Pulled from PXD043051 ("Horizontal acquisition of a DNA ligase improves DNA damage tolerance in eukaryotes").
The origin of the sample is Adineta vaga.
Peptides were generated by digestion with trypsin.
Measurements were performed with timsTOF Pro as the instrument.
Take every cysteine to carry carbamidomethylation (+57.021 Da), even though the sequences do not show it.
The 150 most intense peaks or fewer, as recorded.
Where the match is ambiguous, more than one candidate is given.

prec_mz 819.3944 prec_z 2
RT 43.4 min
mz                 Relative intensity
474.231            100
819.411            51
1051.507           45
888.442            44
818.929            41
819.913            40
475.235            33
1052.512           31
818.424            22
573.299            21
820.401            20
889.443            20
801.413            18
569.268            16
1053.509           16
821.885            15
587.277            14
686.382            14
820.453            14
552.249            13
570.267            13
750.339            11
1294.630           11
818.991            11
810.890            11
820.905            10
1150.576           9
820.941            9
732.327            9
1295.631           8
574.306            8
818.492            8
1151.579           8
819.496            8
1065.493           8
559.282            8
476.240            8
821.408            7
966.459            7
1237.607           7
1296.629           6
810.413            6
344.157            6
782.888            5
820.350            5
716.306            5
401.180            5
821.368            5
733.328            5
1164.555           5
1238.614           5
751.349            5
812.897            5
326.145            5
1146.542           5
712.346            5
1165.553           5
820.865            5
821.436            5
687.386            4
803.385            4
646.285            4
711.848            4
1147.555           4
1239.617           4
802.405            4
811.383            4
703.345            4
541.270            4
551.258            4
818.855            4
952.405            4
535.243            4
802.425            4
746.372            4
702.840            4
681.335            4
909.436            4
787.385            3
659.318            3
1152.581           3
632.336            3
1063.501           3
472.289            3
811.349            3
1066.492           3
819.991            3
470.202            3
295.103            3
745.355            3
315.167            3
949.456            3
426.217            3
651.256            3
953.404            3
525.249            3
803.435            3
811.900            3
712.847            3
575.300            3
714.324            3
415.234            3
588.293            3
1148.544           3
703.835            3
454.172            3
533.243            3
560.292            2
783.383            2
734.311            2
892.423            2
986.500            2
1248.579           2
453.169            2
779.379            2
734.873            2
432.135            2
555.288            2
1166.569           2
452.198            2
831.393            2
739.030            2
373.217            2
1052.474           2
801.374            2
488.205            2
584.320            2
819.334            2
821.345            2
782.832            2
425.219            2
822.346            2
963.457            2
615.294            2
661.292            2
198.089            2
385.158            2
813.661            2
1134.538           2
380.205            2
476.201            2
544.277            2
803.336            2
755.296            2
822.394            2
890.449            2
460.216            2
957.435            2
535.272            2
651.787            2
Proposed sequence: GSAQGSVYSDIVPSDR 99%
Elemental formula: C68H108N20O27 | Calculated monoisotopic mass: 1636.7693 Da | Mass error: +3.0 ppm | Matched intensity: 51% | Precursor neutral mass: 1636.774 Da | Residues the ladder does not order: G1-A3, P13-R16
Peak labels:
198.089  b3-18
326.145  b4-18
344.157  b4
401.180  b5
470.202  b6-18
474.231  y4
475.235  y4 isotope
476.240  y4 2nd isotope
555.288  y5-18
559.282  a7
569.268  b7-18
573.299  y5
574.306  y5 isotope
587.277  b7
686.382  y6
687.386  y6 isotope
702.840  y13-18^2+
703.345  y13-18^2+ isotope
711.848  y13^2+
712.346  y13^2+ isotope
712.847  y13^2+ 2nd isotope
732.327  b8-18
733.328  b8-18 isotope
750.339  b8
751.349  b8 isotope
801.413  y7
888.442  y8
889.443  y8 isotope
890.449  y8 2nd isotope
952.405  b10
953.404  b10 isotope
1051.507  y9
1052.512  y9 isotope
1053.509  y9 2nd isotope
1065.493  b11
1066.492  b11 isotope
1146.542  b12-18
1147.555  b12-18 isotope
1150.576  y10
1151.579  y10 isotope
1152.581  y10 2nd isotope
1164.555  b12
1165.553  b12 isotope
1237.607  y11
1238.614  y11 isotope
1239.617  y11 2nd isotope
1294.630  y12
1295.631  y12 isotope
1296.629  y12 2nd isotope